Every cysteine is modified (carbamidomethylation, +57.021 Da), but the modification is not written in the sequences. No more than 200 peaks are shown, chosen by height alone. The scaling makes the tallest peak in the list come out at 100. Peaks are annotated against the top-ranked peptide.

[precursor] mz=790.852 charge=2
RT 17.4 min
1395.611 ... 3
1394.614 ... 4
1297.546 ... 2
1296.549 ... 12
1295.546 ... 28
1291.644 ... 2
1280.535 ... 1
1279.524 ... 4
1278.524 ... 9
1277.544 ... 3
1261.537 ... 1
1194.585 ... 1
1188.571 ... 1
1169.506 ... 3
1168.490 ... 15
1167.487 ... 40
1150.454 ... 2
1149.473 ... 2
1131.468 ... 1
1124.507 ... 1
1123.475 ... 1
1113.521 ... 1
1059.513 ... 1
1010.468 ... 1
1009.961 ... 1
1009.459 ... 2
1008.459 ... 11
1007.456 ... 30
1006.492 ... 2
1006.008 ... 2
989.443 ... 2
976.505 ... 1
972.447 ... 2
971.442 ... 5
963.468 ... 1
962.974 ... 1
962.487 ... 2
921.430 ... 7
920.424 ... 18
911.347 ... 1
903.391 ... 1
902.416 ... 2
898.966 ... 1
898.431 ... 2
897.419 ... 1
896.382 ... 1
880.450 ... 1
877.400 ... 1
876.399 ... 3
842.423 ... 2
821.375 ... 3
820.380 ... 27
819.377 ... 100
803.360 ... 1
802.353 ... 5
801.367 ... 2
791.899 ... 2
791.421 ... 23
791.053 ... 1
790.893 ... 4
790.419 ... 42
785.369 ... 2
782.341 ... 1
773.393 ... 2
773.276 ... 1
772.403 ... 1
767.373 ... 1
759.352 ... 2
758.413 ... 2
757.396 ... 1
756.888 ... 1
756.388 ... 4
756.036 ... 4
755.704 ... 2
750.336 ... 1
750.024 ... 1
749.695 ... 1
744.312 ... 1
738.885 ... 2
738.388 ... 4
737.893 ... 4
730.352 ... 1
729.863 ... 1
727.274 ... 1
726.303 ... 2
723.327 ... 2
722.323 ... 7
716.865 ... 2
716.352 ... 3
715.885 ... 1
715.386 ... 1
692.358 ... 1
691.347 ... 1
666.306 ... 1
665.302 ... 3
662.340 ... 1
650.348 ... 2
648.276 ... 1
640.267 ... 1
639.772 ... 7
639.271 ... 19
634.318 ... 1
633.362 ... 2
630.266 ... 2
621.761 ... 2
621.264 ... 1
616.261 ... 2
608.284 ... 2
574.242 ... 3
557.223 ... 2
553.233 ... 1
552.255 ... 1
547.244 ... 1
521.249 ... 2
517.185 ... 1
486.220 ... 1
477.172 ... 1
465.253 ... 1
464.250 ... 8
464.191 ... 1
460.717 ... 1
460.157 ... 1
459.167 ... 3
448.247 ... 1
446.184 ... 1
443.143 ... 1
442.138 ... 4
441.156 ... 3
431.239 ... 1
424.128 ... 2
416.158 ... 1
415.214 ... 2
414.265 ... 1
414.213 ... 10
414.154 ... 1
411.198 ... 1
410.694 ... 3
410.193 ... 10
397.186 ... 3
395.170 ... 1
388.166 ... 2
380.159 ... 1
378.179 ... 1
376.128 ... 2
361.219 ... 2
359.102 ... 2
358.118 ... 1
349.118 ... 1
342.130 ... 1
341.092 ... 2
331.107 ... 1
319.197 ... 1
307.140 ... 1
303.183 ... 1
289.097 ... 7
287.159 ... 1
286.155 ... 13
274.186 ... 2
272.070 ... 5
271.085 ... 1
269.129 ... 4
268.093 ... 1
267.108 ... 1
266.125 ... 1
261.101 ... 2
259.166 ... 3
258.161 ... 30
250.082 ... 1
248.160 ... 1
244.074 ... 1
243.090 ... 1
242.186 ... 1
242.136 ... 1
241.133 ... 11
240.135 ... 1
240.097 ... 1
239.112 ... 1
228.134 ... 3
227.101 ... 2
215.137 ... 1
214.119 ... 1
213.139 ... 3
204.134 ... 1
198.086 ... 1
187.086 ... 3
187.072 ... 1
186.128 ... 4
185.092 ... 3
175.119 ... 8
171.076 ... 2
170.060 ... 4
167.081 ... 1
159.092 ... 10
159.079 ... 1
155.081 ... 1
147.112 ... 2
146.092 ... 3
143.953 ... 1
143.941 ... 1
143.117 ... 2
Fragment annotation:
| m/z | ion |
|---|---|
| 175.119 | y1+ |
| 274.186 | y2+ |
| 361.219 | y3+ |
| 521.249 | y4+ |
| 608.284 | y5+ |
| 665.302 | y6+ |
| 722.323 | y7+ |
| 819.377 | y8+ |
| 410.193 | y8++ |
| 920.424 | y9+ |
| 460.717 | y9++ |
| 1007.456 | y10+ |
| 1167.487 | y11+ |
| 1295.546 | y12+ |
| 648.276 | y12++ |
| 1394.614 | y13+ |
| 286.155 | b2+ |
| 414.213 | b3+ |
| 574.242 | b4+ |
| 801.367 | y8-H2O+ |
| 802.353 | y8-NH3+ |
| 902.416 | y9-H2O+ |
| 903.391 | y9-NH3+ |
| 989.443 | y10-H2O+ |
| 1149.473 | y11-H2O+ |
| 1150.454 | y11-NH3+ |
| 1277.544 | y12-H2O+ |
| 1278.524 | y12-NH3+ |
| 639.271 | y12-H2O++ |
| 397.186 | b3-NH3+ |
| 557.223 | b4-NH3+ |
| 744.312 | b6-H2O+ |
| 258.161 | a2+ |
| 782.341 | precursor-NH3++ |
| 155.081 | int PG |
| 228.134 | int VQ |
| 261.101 | int QC-CO |
| 289.097 | int QC |
| 331.107 | int CST-H2O |
| 349.118 | int CST |
| 358.118 | int QCS-H2O |
| 376.128 | int QCS |
| 388.166 | int VQC |
| 459.167 | int PGGSC |
| 477.172 | int QCST |
| 159.092 | imm W |
| 259.166 | a2+ 13C |
| 287.159 | b2+ 13C |
| 410.694 | y8++ 13C |
| 411.198 | y8++ 13C2 |
| 415.214 | b3+ 13C |
| 639.772 | y12-H2O++ 13C |
| 666.306 | y6+ 13C |
| 723.327 | y7+ 13C |
| 803.360 | y8-NH3+ 13C |
| 820.380 | y8+ 13C |
| 921.430 | y9+ 13C |
| 1008.459 | y10+ 13C |
| 1009.459 | y10+ 13C2 |
| 1010.468 | y10+ 13C3 |
| 1168.490 | y11+ 13C |
| 1279.524 | y12-NH3+ 13C |
| 1280.535 | y12-NH3+ 13C2 |
| 1296.549 | y12+ 13C |
| 1297.546 | y12+ 13C2 |
| 1395.611 | y13+ 13C |
Candidate peptides:
#1 WVQCSTPGGSCSVR (high)
Modifications: only the fixed ones; Elemental formula: C64H101N21O22S2; Explained intensity: 65%; Cleavages seen: 13 of 13

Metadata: The sample comes from Arabidopsis thaliana. Experimental condition: strain: Columbia-0; material: germinating seeds; genotype: wild type; extract: total protein, chloroform/methanol precipitation, tryptic digest. The protease here was trypsin. Tandem mass spectra were obtained on Q Exactive HF by means of HCD fragmentation.